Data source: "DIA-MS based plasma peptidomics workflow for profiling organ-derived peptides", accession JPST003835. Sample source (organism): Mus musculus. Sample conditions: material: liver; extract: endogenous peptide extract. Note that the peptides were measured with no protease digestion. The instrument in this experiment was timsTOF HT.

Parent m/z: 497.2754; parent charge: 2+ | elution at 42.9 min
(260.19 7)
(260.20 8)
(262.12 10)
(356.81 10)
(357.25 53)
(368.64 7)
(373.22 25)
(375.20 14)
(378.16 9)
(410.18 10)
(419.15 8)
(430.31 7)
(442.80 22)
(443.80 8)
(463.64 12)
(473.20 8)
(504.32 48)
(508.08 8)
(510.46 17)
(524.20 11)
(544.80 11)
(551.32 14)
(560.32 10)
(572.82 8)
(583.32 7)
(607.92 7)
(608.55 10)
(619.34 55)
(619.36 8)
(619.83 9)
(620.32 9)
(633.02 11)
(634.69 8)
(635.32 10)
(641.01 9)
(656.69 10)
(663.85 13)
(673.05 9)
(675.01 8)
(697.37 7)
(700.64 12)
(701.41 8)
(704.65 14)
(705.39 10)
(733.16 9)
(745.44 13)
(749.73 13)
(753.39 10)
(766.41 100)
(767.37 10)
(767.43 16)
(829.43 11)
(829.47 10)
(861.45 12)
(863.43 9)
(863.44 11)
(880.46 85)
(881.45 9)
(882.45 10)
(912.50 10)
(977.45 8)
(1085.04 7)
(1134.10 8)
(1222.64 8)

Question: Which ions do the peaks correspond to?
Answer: 260.20 -> y2 +KL | 357.25 -> y3 +P | 504.32 -> y4 +F | 619.34 -> y5 +D | 766.41 -> y6 +F | 880.46 -> y7 +N | 375.20 -> b3 +INF | 863.43 -> y7-NH3 | 473.20 -> b4-NH3 | 373.22 -> internal FPK

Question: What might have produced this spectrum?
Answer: INFDFPKL - 99%

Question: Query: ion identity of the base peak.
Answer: For m/z 766.41, the assignment is y6: the last 6 residues (FDFPKL), charge 1+.

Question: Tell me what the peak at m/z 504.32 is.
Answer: m/z: 504.32 | Ion: y4 | Description: the last 4 residues (FPKL), charge 1+